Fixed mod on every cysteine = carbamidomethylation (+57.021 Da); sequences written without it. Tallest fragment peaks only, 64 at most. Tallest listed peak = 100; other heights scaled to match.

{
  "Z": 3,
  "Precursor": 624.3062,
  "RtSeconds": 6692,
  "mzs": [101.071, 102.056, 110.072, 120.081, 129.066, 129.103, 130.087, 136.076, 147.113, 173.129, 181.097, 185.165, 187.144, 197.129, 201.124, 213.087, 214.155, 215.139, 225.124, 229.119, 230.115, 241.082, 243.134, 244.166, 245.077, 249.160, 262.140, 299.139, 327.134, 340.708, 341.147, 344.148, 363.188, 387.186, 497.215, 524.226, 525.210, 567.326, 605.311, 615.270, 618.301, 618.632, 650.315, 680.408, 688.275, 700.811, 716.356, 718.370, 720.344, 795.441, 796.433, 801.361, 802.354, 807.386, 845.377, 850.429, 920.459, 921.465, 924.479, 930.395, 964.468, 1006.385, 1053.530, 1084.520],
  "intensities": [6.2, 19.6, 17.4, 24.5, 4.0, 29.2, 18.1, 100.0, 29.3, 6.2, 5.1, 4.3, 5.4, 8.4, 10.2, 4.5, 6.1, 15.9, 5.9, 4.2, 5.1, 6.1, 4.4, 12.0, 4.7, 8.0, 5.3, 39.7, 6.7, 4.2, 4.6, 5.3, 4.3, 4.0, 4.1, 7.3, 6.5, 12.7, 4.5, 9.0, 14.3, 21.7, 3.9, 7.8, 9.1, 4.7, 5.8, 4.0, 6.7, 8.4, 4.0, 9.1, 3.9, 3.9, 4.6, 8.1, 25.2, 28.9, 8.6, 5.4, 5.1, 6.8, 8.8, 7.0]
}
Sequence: QEFHYIEEDLYRTK (99%)
Modifications: none | Calculated mass: 1869.8897 Da | Intensity explained: 62% | Organism: Homo sapiens | Order taken from the database: Q1-I6, Y11-T13
Annotated peaks: imm(Y) 136.076, y(1) 147.113, y(1)-H2O 129.103, imm(F) 120.081, prec-NH3^3 618.632, imm(E) 102.056, y(1)-NH3 130.087, imm(H) 110.072, int. IE-CO 215.139, prec-H2O^3 618.301, y(4) 567.326, int. DL-CO 201.124, b(6)-NH3 801.361, b(5)-NH3 688.275, y(8) 1053.530, y(7) 924.479, y(6) 795.441, y(5) 680.408, b(4)-H2O 524.226, b(4)-NH3 525.210, a(1) 101.071, b(2)-NH3 241.082, int. IE-H2O 225.124, b(7)-NH3 930.395, b(5)-H2O^2 344.148, a(2) 230.115, int. ED 245.077, int. IE 243.134, int. DL 229.119, y(5)^2 340.708

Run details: The origin of the sample is Homo sapiens. Experimental condition: method: Q Exactive, LC-MS/MS. Enzyme: trypsin. Ion dissociation was performed by HCD.